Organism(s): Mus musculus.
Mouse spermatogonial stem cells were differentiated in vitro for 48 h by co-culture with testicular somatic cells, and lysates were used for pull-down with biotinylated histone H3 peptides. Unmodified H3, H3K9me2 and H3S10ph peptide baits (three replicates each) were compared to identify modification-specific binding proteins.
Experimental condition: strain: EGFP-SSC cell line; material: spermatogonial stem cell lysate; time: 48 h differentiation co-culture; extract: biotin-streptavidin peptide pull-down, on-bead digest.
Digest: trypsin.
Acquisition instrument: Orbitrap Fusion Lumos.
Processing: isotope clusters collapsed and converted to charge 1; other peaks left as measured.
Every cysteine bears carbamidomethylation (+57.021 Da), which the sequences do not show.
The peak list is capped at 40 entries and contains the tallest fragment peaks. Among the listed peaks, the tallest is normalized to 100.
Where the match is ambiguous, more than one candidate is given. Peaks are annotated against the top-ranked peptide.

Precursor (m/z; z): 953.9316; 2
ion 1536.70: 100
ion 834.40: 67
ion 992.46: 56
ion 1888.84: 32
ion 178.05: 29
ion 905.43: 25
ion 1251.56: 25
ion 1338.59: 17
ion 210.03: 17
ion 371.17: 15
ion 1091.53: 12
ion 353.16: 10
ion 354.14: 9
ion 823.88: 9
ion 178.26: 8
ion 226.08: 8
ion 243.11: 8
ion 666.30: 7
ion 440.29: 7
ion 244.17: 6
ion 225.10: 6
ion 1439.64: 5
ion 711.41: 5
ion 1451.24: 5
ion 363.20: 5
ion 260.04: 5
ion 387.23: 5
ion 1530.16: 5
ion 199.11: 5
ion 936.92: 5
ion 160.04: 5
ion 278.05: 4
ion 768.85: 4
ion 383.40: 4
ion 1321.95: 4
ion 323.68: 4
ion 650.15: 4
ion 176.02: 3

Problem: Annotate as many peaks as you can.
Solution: 363.20 -> y3, 666.30 -> y6, 834.40 -> y8, 905.43 -> y9, 992.46 -> y10, 1091.53 -> y11, 1251.56 -> y12, 1338.59 -> y13, 1439.64 -> y14, 1536.70 -> y15, 768.85 -> y15^2+, 243.11 -> b2, 371.17 -> b3, 823.88 -> y16-H2O^2+, 225.10 -> b2-H2O, 226.08 -> b2-NH3, 353.16 -> b3-H2O, 354.14 -> b3-NH3, 199.11 -> internal PT

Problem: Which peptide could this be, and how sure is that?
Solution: QNQPTSCVSAPASSETSR
Reliability: 0.99
Not ruled out: n/a

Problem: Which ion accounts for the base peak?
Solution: The ion y15 accounts for m/z 1536.70: the last 15 residues (PTSCVSAPASSETSR), charge 1+.

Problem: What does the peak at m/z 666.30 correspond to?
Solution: Ion: y6. m/z: 666.30. Corresponds to the last 6 residues (SSETSR), charge 1+.